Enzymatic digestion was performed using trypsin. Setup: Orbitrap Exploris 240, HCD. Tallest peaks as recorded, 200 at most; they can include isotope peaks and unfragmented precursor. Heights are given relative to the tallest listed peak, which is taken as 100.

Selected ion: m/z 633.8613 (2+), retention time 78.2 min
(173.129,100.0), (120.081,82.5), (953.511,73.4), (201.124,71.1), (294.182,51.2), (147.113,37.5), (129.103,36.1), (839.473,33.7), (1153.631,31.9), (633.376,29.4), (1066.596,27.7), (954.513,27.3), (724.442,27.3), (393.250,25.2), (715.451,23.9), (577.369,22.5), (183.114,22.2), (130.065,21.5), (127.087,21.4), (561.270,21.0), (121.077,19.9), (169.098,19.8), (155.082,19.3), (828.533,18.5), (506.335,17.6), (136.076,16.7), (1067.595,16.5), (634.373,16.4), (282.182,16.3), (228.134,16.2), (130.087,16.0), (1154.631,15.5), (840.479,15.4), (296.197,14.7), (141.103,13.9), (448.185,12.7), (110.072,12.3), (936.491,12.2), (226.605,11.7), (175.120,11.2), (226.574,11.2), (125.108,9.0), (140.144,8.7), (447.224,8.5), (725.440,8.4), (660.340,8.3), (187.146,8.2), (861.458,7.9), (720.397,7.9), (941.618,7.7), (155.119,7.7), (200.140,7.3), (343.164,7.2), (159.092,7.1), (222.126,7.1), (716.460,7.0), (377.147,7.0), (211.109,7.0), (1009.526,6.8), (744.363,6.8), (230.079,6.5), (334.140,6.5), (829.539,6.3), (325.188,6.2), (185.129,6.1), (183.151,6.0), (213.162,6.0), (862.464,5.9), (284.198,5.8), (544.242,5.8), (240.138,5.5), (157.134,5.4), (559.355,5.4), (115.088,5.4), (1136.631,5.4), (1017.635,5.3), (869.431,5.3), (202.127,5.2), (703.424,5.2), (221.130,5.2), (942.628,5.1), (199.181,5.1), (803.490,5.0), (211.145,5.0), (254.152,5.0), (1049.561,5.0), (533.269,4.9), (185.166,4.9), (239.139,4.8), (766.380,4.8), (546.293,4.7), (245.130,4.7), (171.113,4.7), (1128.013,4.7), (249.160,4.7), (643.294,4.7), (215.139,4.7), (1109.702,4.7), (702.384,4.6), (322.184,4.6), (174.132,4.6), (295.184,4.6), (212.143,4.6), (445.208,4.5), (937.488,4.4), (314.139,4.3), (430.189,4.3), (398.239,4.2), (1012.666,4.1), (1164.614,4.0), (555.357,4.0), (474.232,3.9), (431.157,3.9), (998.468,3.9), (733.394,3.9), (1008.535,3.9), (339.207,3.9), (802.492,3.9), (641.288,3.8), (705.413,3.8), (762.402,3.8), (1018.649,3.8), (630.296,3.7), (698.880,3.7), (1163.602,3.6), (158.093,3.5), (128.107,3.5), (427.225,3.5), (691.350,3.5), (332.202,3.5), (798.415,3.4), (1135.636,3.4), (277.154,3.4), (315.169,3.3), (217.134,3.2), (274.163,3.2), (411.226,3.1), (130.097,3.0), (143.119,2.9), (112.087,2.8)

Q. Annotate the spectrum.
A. 147.113 (y1) | 294.182 (y2) | 393.250 (y3) | 506.335 (y4) | 577.369 (y5) | 724.442 (y6) | 839.473 (y7) | 953.511 (y8) | 1066.596 (y9) | 1153.631 (y10) | 201.124 (b2) | 129.103 (y1-H2O) | 130.087 (y1-NH3) | 277.154 (y2-NH3) | 936.491 (y8-NH3) | 1049.561 (y9-NH3) | 183.114 (b2-H2O) | 296.197 (b3-H2O) | 411.226 (b4-NH3) | 744.363 (b7-NH3) | 173.129 (a2) | 157.134 (internal AL-CO) | 185.129 (internal AL) | 185.166 (internal LV-CO) | 200.140 (internal LN-CO) | 213.162 (internal LV) | 228.134 (internal LN) | 230.079 (internal ND) | 284.198 (internal ALV) | 315.169 (internal SLN) | 334.140 (internal DFA) | 343.164 (internal LND) | 377.147 (internal NDF) | 447.224 (internal DFAL) | 448.185 (internal NDFA) | 120.081 (F immonium) | 174.132 (a2 M+1) | 202.127 (b2 M+1) | 295.184 (y2 M+1) | 725.440 (y6 M+1) | 840.479 (y7 M+1) | 937.488 (y8-NH3 M+1) | 954.513 (y8 M+1) | 1067.595 (y9 M+1) | 1154.631 (y10 M+1)

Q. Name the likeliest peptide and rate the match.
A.
1) LSLNDFALVFK: 99%